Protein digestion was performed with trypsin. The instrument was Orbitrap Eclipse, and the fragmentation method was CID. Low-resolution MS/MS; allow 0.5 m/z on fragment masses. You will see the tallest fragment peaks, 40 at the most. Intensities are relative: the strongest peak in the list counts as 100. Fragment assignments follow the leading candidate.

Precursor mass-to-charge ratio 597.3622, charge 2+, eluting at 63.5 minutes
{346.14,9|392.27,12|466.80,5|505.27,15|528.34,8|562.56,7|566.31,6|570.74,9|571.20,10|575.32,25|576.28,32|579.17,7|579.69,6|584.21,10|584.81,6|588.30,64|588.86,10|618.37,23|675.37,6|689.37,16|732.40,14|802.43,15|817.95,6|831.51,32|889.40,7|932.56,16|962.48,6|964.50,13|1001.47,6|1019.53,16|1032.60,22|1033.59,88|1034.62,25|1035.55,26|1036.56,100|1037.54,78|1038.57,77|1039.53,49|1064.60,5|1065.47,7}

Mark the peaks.
588.30 [parent-18^2]; 831.51 [b6]; 576.28 [y6]; 618.37 [b3]; 932.56 [b7]; 689.37 [y7]; 1019.53 [b8]; 802.43 [y8]; 505.27 [b2]; 732.40 [b5]; 392.27 [b1]; 346.14 [y3-17]; 675.37 [b4]; 1001.47 [b8-18]

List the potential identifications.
{"(tmtpro)-SLLGGVTSR": 0.99}

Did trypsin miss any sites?
No missed cleavages.

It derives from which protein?
Putative dehydrogenase (KY5_4852c, A0A291QDI8), residues 241 to 249.

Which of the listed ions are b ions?
b1, b2, b3, b4, b5, b6, b7 and b8.